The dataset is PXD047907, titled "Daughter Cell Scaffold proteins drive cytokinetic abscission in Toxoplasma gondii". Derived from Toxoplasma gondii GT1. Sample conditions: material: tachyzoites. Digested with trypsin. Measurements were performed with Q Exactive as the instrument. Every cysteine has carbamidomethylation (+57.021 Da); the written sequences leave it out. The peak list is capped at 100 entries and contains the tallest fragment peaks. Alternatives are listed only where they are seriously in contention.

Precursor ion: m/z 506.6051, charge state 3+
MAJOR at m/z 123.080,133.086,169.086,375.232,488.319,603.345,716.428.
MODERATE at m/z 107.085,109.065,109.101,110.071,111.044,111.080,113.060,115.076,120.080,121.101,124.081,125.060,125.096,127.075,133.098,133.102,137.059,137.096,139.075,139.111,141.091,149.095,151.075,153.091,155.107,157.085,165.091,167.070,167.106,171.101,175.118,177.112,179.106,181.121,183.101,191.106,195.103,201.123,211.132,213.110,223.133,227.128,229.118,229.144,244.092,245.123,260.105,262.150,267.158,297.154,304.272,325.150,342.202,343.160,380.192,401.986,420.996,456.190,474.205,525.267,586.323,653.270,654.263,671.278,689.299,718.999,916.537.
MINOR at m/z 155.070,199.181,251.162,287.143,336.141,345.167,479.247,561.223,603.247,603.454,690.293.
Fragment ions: 175.12 is y1, 262.15 is y2, 375.23 is y3, 488.32 is y4, 603.35 is y5, 716.43 is y6, 916.54 is y8, 244.09 is b2, 343.16 is b3, 474.21 is b4, 689.30 is b6, 245.12 is y2-NH3, 586.32 is y5-NH3, 325.15 is b3-H2O, 456.19 is b4-H2O, 671.28 is b6-H2O, 342.20 is int(LID)
Likeliest peptide: ENVMQSLIDLLSR [99%]
Modifications: none
Molecular formula: C64H112N18O22S
Theoretical neutral mass: 1516.7919 Da
Matched intensity: 34%
Protein match: Putative exportin 1 (TGGT1_249530, S7V0R9)
Residues: 1021-1033
Neutral mass: 1516.793 Da